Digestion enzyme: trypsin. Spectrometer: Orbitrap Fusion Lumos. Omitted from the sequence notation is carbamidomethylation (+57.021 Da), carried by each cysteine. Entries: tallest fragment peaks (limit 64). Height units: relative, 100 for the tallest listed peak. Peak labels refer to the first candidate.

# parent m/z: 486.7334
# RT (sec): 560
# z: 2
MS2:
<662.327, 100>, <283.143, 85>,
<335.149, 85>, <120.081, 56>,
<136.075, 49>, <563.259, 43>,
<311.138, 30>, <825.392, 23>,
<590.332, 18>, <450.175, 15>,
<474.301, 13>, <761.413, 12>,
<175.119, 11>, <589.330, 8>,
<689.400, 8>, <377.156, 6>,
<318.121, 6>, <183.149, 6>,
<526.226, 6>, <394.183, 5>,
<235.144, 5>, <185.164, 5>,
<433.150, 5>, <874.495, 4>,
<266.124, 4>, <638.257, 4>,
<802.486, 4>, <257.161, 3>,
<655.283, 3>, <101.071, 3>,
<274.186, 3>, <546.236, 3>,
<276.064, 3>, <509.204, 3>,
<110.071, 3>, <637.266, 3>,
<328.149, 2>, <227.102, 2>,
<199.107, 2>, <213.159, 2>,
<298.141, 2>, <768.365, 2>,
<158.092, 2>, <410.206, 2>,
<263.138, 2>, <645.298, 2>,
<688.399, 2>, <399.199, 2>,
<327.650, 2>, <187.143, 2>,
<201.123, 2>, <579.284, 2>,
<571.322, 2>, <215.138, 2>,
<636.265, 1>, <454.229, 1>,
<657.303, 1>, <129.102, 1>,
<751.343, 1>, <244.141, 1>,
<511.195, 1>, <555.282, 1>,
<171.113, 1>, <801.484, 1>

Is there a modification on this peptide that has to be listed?
Nope.

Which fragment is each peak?
y5 662.327 | a2 283.143 | y2 335.149 | imm F 120.081 | imm Y 136.075 | y4 563.259 | b2 311.138 | y6 825.392 | y3 450.175 | y1 175.119 | y2-NH3 318.121 | internal YV-CO 235.144 | internal VI-CO 185.164 | y3-NH3 433.150 | y4-NH3 546.236 | internal DC 276.064 | internal VI 213.159 | y1-NH3 158.092 | b3 410.206 | internal YV 263.138 | y5-NH3 645.298

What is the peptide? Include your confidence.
{"FYVIDCR": "99%"}